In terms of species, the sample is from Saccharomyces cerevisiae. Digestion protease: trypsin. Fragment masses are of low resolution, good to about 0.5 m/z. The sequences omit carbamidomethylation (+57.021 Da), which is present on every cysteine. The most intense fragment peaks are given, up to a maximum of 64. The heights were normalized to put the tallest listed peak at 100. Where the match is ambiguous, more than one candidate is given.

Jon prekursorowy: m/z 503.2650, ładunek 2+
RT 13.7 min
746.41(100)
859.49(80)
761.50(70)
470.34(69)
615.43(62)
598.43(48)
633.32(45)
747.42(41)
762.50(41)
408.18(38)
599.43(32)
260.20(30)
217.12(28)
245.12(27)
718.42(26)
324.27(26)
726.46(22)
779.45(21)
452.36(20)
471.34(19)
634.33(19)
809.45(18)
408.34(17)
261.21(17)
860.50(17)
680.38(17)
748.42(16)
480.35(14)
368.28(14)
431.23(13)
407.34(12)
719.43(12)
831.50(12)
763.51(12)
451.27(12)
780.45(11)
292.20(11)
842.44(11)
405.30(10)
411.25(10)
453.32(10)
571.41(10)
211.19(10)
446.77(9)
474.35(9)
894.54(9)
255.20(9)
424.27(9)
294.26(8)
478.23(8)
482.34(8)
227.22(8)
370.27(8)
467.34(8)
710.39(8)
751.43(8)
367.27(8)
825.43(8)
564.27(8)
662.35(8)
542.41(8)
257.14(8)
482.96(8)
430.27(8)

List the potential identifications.
1. DEYKPILQ 0.99

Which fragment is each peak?
260.20 y2 +LQ, 470.34 y4 +PI, 598.43 y5 +K, 761.50 y6 +Y, 245.12 b2 +DE, 408.18 b3 +Y, 633.32 b5 +KP, 746.41 b6 +I, 859.49 b7 +L, 430.27 b7++, 842.44 b7-NH3, 217.12 a2, 471.34 y4 M+1, 634.33 b5 M+1, 747.42 b6 M+1, 762.50 y6 M+1, 860.50 b7 M+1

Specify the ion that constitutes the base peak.
mz=746.41; ion=b6; description=the first 6 residues (DEYKPI), charge 1+